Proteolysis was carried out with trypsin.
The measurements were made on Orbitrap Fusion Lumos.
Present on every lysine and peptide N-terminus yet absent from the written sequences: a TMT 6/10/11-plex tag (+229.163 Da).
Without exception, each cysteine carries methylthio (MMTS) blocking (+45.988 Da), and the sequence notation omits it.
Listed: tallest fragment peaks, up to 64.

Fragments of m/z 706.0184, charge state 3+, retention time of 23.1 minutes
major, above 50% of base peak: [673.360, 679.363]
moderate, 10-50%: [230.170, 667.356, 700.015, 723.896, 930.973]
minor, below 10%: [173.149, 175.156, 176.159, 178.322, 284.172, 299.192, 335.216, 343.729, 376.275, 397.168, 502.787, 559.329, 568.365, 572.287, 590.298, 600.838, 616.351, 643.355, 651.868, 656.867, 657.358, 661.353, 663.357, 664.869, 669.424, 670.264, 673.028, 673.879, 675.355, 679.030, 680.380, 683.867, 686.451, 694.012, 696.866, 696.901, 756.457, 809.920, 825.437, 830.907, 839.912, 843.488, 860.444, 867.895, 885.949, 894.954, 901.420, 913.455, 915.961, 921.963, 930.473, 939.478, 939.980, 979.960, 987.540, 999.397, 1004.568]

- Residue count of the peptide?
  The peptide has 16 residues.

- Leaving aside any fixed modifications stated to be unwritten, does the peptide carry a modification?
  Yes. Reportable: phosphorylation on S1.

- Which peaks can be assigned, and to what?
  230.170 = intact tag, 335.216 = y4-NH3++, 343.729 = y4++, 376.275 = y1, 397.168 = b1, 502.787 = y8++, 559.329 = y9++, 572.287 = b4-H3PO4, 616.351 = y10++, 669.424 = y4-NH3, 670.264 = b4, 673.360 = p-H3PO4+++, 680.380 = y11++, 686.451 = y4, 700.015 = p-H2O+++, 723.896 = y12++, 756.457 = y5-NH3, 809.920 = y14++, 843.488 = y6-NH3, 860.444 = y15++, 901.420 = b7-H3PO4, 987.540 = y8-NH3, 999.397 = b7, 1004.568 = y8

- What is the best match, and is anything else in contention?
  S[Phospho]TGDSQNLGSSSPGRK
Assignment confidence: near certain, 98%